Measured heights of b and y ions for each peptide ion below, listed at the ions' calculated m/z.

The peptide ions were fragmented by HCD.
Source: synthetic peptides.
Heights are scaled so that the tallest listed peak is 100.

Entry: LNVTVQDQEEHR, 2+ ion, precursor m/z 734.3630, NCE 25
175.119 22 y1
228.134 81 b2
312.178 11 y2
327.203 26 b3
428.250 21 b4
441.220 12 y3
520.741 14 y8 2+
527.319 16 b5
570.263 15 y4
571.265 38 y9 2+
620.799 52 y10 2+
677.821 23 y11 2+
698.322 33 y5
813.349 35 y6
941.407 100 y7
1040.476 50 y8
1141.523 75 y9
1240.592 16 y10
1293.607 9 b11

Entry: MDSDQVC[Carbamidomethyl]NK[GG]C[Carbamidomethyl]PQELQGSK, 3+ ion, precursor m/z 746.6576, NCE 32
147.113 6 y1
234.145 4 y2
247.075 27 b2
291.166 20 y3
334.107 6 b3
419.225 13 y4
443.735 14 y8 2+
449.134 6 b4
523.750 4 y9 2+
532.309 15 y5
577.192 7 b5
596.740 2 b9 2+
644.819 3 y10 2+
661.352 18 y6
676.261 4 b6
701.841 3 y11 2+
781.856 8 y12 2+
789.410 7 y7
831.390 3 y13 2+
886.463 100 y8
996.449 4 y16 2+
1046.494 32 y9
1288.631 7 y10
1402.674 5 y11
1562.705 5 y12

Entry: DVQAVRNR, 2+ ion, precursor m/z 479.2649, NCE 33
175.119 23 y1
215.103 16 b2
272.669 2 y4 2+
289.162 8 y2
308.188 4 y5 2+
343.161 12 b3
372.217 17 y6 2+
414.198 7 b4
421.751 100 y7 2+
445.263 1 y3
544.331 3 y4
615.369 9 y5
669.368 7 b6
743.427 6 y6
783.411 8 b7

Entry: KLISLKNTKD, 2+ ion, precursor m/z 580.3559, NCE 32
134.045 2 y1
242.186 28 b2
262.140 12 y2
355.270 24 b3
363.187 5 y3
442.302 12 b4
459.766 9 y8 2+
477.230 21 y4
513.837 50 b9 2+
516.308 10 y9 2+
555.386 12 b5
605.325 26 y5
683.481 5 b6
718.409 14 y6
797.524 5 b7
805.441 76 y7
898.572 21 b8
918.525 100 y8
1031.609 38 y9

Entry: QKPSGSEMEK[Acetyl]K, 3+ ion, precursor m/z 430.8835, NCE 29
147.113 22 y1
289.154 12 y4 2+
317.218 69 y2
357.674 1 b7 2+
397.192 1 y6 2+
446.261 59 y3
517.745 27 y9 2+
577.301 100 y4
581.792 11 y10 2+
585.299 5 b6
706.344 23 y5
714.342 6 b7
793.376 6 y6
850.398 9 y7
937.430 12 y8
974.425 2 b9
1034.482 10 y9

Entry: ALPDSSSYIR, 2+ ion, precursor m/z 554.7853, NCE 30
175.119 3 y1
185.128 7 b2
451.266 2 y3
462.725 100 y8 2+
538.298 5 y4
625.330 7 y5
712.362 32 y6
827.389 31 y7
924.442 39 y8

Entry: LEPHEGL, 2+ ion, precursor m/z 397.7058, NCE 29
132.102 3 y1
189.123 1 y2
243.134 34 b2
276.642 3 y5 2+
318.166 3 y3
455.225 41 y4
552.278 100 y5
663.310 12 b6
681.320 5 y6